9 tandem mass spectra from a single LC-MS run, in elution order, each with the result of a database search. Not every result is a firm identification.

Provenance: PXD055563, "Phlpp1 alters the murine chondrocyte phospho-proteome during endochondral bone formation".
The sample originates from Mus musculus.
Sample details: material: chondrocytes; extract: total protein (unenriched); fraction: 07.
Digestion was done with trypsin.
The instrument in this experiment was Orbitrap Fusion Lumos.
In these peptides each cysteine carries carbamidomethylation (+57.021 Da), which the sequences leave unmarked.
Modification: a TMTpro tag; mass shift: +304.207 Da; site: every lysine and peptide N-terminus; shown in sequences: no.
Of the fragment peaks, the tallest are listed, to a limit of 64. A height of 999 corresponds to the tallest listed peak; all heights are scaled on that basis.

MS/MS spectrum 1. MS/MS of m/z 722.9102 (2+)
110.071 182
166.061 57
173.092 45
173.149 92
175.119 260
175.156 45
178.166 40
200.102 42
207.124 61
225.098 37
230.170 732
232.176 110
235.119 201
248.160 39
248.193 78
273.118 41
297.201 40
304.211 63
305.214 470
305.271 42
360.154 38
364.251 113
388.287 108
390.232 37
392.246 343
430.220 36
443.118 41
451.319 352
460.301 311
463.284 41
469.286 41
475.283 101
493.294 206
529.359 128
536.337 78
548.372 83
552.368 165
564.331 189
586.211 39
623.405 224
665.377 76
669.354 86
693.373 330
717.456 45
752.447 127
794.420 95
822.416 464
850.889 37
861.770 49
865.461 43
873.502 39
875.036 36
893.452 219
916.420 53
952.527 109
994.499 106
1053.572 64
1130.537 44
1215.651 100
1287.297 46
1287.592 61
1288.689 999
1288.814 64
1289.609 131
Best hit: STAEEATK
How sure: 99%
Could also be: none in contention
PTMs: only the fixed ones; Termini: one end was not made by the enzyme; Stretches of unproven order: none
Identified fragments:
ion	m/z
tag ion	305.21
b5	822.42
y1	451.32
b1	392.25
b4	693.37
y3	623.41
b6	893.45
b2	493.29
b3	564.33
y2	552.37
y4	752.45
a1	364.25
y6	952.53
b7	994.50
b2-H2O	475.28
a5	794.42
a3	536.34
a4	665.38
y7	1053.57
a6	865.46

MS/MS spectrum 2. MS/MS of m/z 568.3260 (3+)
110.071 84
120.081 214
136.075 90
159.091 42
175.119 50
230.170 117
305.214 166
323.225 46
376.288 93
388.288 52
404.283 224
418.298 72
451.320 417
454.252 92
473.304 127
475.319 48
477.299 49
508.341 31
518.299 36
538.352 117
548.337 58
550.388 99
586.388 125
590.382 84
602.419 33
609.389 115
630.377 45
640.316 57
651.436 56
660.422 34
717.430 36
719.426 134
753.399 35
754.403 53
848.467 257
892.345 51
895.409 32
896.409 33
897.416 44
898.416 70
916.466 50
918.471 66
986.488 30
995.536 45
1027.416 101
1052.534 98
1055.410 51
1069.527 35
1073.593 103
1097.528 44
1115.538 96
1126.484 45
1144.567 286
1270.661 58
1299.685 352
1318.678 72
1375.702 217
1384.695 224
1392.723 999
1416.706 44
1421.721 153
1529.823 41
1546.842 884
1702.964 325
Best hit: VPEWVDTVK + a sodium ion in place of a proton (+21.982 Da) (site open)
How sure: 90%
Could also be: none in contention
Identified fragments:
ion	m/z
y1	451.32
y8	1299.69
p	1702.96
b1	404.28
tag ion	305.21
y6	1073.59
y2	550.39
b6	1052.53
a1	376.29
y3	651.44
b3	630.38
Imm-W	159.09

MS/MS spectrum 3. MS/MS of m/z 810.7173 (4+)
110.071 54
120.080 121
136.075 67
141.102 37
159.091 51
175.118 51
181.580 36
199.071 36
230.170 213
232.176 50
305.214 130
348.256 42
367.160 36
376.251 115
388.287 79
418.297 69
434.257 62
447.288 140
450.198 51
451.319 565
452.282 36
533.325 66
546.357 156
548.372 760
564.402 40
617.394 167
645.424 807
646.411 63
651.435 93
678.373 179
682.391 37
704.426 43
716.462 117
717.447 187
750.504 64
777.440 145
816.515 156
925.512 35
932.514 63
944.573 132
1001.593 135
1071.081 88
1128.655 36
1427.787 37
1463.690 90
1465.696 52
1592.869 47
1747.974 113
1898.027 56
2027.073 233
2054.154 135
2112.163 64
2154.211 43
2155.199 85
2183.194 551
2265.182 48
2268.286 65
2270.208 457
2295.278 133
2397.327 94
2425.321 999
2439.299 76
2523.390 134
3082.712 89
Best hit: AAVAWEAGKPLSIEEIEVAPPK with a sodium ion in place of a proton (+21.982 Da); the site is not settled
How sure: 90%
Could also be: none in contention
Identified fragments:
ion	m/z
b17	2425.32
y3	645.42
y2	548.37
y1	451.32
b15	2183.19
b4	617.39
b3	546.36
b2	447.29
b14	2054.15
y6	944.57
tag ion	305.21
y4	716.46
b1	376.25
y13	1747.97
a17	2397.33
a15	2155.20
b6	932.51
Imm-W	159.09
a1	348.26

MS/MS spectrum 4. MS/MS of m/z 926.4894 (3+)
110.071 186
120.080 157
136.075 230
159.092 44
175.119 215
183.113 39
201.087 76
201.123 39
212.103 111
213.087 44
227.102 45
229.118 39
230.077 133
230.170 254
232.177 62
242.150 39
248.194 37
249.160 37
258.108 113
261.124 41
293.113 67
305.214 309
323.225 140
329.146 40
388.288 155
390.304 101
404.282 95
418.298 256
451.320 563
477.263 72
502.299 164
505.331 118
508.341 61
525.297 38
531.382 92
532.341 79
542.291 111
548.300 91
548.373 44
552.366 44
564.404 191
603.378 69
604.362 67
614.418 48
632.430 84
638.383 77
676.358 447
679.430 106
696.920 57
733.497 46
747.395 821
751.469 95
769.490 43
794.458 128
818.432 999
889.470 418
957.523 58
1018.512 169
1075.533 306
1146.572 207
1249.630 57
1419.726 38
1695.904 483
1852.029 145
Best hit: GDAQAAAEGAVLGLYEYDDLK
How sure: 99%
Could also be: none in contention
PTMs: only the fixed ones; Termini: one end was not made by the enzyme; Stretches of unproven order: G1-D2, V11-L12, G13-L14, Y15-E16
Identified fragments:
ion	m/z
b6	818.43
b5	747.40
y1	451.32
b4	676.36
b7	889.47
tag ion	305.21
b9	1075.53
Imm-Y	136.08
b10	1146.57
y2	564.40
b8	1018.51
y4	794.46
internal AEG	258.11
y3	679.43
b3	548.30
internal AE	201.09
b2	477.26
internal YE	293.11
y5	957.52
y7	1249.63
internal AAEG	329.15
internal DL-CO	201.12
internal DL	229.12
y9	1419.73

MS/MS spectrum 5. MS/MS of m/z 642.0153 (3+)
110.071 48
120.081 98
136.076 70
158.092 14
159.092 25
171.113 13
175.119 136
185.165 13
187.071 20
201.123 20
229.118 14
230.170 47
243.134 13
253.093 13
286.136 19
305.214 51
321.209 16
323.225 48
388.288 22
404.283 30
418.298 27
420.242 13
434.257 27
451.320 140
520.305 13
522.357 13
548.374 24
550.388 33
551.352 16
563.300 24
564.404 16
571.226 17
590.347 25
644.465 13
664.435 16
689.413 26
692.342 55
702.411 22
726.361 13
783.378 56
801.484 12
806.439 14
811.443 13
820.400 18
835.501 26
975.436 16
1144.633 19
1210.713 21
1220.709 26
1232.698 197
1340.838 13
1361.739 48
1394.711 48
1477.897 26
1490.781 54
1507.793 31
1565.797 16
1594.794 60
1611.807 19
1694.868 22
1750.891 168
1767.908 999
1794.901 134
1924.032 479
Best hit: unidentified

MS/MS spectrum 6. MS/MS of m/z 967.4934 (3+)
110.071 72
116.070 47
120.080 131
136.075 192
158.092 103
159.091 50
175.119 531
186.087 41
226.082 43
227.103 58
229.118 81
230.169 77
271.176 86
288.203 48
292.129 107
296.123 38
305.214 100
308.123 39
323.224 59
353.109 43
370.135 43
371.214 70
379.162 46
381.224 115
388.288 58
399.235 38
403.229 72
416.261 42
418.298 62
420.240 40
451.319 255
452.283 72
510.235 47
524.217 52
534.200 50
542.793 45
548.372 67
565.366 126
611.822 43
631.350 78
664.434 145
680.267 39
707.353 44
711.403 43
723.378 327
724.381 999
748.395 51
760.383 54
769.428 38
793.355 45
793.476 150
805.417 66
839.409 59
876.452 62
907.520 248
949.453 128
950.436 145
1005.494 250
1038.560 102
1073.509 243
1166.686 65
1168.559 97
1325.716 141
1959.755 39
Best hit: FLVENMLANQQSFPSEEIDLDR via the M+1 peak
How sure: 85%
Could also be: anything else, probability 15%
PTMs: only the fixed ones; Stretches of unproven order: L7-F13, P14-E16, E17-D19, L20-D21
Identified fragments:
ion	m/z
y1	175.12
b5	907.52
y9	1073.51
b4	793.48
b3	664.43
Imm-F	120.08
b2	565.37
y1-NH3	158.09
b6	1038.56
tag ion	305.21
y3	403.23
b1	452.28
y6	760.38

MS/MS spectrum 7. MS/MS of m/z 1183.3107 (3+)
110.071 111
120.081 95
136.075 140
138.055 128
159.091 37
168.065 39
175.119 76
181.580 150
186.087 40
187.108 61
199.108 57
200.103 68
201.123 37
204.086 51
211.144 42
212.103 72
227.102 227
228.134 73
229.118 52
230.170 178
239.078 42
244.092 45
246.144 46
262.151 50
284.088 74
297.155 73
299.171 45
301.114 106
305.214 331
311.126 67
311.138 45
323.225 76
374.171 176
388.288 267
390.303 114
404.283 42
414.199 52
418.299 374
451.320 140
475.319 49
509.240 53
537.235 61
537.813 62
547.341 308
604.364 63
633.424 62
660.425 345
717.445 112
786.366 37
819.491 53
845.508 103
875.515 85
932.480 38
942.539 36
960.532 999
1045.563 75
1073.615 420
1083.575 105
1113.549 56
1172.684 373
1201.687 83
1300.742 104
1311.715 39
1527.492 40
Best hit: LEIGQDLVQVSVAQYADTVKPEFYLN
How sure: 90%
Could also be: none in contention
PTMs: only the fixed ones; Termini: one end was not made by the enzyme; Stretches of unproven order: V10-Y24, L25-N26
Identified fragments:
ion	m/z
b6	960.53
b7	1073.62
b1	418.30
b8	1172.68
b3	660.43
tag ion	305.21
b2	547.34
internal PE	227.10
internal PEF	374.17
Imm-Y	136.08
a1	390.30
b4	717.45
internal GQD	301.11
b9	1300.74
b5	845.51
Imm-F	120.08
y2-H2O	228.13
internal AQ	200.10
internal TVK	633.42
internal PEFY	537.24
internal VS	187.11
internal PE-CO	199.11
y2-NH3	229.12
internal IGQD	414.20
y2	246.14
internal IGQ	299.17
internal QD	244.09
internal FY	311.14
internal GQ	186.09
internal TV	201.12

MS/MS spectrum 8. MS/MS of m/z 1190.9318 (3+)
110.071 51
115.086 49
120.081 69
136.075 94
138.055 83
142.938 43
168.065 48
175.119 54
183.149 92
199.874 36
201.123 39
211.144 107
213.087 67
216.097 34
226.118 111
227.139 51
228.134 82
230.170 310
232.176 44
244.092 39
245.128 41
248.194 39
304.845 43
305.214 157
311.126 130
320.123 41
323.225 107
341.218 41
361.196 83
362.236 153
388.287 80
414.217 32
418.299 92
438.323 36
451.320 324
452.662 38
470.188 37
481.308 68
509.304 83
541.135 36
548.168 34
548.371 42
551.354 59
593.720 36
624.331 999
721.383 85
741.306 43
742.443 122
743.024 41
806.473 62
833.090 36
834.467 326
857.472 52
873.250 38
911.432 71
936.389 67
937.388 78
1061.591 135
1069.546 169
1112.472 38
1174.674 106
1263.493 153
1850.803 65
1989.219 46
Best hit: GFDPLLNLVLDGTMEYM[Oxidation]RDPDDQYK via the M+1 peak
How sure: 45%
Could also be: GFDPLLNLVLDGTM[Oxidation]EYMRDPDDQYK via the M+1 peak, probability 45%
Identified fragments (top candidate):
ion	m/z
b3	624.33
b5	834.47
y1	451.32
y6	1069.55
tag ion	305.21
b1	362.24
b7	1061.59
y3	742.44
internal PL	211.14
b8	1174.67
Imm-Y	136.08
internal PL-CO	183.15
b4	721.38
b2	509.30
internal LN	228.13
Imm-F	120.08
a2	481.31
internal DP	213.09
a5	806.47
internal PLLNL	551.35
y4	857.47
internal LLN	341.22
internal DQ	244.09
internal DQ-CO	216.10

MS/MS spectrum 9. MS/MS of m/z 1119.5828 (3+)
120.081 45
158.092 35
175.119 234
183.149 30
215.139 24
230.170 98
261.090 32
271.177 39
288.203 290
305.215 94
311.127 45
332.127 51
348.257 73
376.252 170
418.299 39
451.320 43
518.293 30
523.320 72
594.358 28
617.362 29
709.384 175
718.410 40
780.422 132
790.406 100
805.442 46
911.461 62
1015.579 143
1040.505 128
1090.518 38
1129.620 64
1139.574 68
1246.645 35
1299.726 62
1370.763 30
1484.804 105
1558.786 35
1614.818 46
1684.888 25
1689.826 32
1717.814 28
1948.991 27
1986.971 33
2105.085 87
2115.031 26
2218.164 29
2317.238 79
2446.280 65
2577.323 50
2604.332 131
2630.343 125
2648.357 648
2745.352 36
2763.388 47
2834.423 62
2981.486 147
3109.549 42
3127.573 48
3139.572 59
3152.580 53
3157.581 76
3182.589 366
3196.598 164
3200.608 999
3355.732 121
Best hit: AFADAMEVIPSTLAENAGLNPISTVTELR, carrying a sodium ion in place of a proton (+21.982 Da) at an undetermined site
How sure: 90%
Could also be: none in contention
Identified fragments:
ion	m/z
y25	2648.36
y2	288.20
y1	175.12
b4	709.38
b1	376.25
y28	2981.49
y9	1015.58
b5	780.42
b7	1040.51
y25-H2O	2630.34
y14	1484.80
tag ion	305.22
y20	2105.09
y22	2317.24
a1	348.26
b2	523.32
b8	1139.57
y23	2446.28
y10	1129.62
y12	1299.73
y27	2834.42
b6	911.46
internal AME	332.13
y24	2577.32
y26	2763.39
y7	805.44
Imm-F	120.08
y6	718.41
y2-NH3	271.18
y26-H2O	2745.35
y1-NH3	158.09
b16	1986.97
internal ME	261.09
y4	518.29
y13	1370.76
y21	2218.16
y5	617.36
b3	594.36
b18	2115.03
internal TL	215.14